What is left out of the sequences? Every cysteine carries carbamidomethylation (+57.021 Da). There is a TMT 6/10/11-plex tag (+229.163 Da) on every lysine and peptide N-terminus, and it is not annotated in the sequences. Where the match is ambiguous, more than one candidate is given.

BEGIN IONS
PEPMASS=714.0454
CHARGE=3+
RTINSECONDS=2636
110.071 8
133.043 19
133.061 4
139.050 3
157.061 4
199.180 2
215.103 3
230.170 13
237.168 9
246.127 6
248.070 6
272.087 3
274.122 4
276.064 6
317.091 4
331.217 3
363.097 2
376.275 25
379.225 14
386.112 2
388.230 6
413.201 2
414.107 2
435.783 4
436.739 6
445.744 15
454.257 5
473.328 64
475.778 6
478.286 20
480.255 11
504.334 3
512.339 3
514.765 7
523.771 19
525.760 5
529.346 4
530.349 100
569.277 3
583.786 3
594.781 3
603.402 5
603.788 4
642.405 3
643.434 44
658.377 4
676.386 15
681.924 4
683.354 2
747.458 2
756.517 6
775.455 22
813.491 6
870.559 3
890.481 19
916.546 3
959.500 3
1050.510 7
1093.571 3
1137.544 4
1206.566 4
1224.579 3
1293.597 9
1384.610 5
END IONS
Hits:
1. TFPTVDCSSCILGPK - firm
Formula: C88[13C]8H156N20[15N]2O28S2
Monoisotopic mass: 2139.1110 Da
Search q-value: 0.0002
Protein's organism: Oceanidesulfovibrio marinus
Order not shown by the fragments: P3-T4
Peak assignments:
m/z 133.043: imm C(cam)
m/z 215.103: int(VD)
m/z 230.170: tag ion
m/z 237.168: y2^2
m/z 246.127: int(CI-CO)
m/z 248.070: int(CS)
m/z 274.122: int(CI)
m/z 276.064: int(DC)
m/z 331.217: b1
m/z 363.097: int(DCS)
m/z 376.275: y1
m/z 413.201: int(PTVD)
m/z 473.328: y2
m/z 478.286: b2
m/z 512.339: y3-H2O
m/z 530.349: y3
m/z 643.434: y4
m/z 658.377: b4-H2O
m/z 676.386: b4
m/z 747.458: a5
m/z 756.517: y5
m/z 775.455: b5
m/z 890.481: b6
m/z 916.546: y6
m/z 1050.510: b7
m/z 1137.544: b8
m/z 1206.566: b9-H2O
m/z 1224.579: b9
m/z 1384.610: b10

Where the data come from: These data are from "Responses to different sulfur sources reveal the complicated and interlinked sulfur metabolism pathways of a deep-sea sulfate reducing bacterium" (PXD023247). The sample was obtained from Oceanidesulfovibrio marinus. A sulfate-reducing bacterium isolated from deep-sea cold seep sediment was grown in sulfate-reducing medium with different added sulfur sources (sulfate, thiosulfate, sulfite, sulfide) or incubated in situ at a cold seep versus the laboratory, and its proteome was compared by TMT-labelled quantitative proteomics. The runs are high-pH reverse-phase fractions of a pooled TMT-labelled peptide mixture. The sample: run type: fraction series; strain: CS1; material: cells. Enzymatic digestion was performed using trypsin. Measured on Q Exactive Plus (HCD).